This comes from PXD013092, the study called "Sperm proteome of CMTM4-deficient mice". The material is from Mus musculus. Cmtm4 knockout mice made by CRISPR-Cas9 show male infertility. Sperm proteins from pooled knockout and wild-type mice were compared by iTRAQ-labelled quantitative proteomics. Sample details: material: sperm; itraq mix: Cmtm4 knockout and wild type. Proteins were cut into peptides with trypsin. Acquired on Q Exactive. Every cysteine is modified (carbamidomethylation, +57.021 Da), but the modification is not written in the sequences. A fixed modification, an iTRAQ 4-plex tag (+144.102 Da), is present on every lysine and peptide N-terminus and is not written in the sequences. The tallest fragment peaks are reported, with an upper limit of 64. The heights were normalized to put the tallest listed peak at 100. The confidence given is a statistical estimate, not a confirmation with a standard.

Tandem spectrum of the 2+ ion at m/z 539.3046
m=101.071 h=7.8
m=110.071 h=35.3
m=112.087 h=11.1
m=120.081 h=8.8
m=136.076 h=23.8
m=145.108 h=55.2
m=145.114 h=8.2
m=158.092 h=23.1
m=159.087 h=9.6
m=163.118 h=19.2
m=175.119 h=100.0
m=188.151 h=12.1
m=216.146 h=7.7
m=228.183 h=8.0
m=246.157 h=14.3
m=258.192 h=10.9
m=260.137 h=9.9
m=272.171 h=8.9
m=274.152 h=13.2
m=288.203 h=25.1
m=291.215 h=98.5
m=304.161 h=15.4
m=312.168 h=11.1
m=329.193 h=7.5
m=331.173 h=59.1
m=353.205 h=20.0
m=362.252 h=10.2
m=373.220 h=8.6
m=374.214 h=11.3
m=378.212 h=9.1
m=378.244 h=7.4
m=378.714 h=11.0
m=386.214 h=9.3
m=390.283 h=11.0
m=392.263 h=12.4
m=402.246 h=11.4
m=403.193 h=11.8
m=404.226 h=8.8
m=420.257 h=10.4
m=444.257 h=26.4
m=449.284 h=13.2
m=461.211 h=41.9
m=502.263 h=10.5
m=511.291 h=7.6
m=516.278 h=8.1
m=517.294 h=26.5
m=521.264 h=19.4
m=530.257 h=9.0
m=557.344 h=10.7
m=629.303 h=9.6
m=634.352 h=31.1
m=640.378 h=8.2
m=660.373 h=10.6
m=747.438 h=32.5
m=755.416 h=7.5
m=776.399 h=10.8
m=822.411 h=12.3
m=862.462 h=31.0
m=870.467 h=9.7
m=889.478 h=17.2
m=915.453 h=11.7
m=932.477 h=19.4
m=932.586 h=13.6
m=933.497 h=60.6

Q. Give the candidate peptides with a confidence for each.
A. ADILTASSR, probability 99%

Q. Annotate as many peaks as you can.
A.
mz,ion
175.119,y1
521.264,y5
634.352,y6
747.438,y7
862.462,y8
216.146,b1
331.173,b2
444.257,b3
557.344,b4
158.092,y1-NH3
403.193,y4-NH3
640.378,b5-H2O
188.151,a1
112.087,immonium R-NH3
145.108,whole tag

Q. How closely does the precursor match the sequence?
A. The error is -0.1 ppm, given a calculated m/z of 539.3047.

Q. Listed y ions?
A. y1, y5, y6, y7 and y8.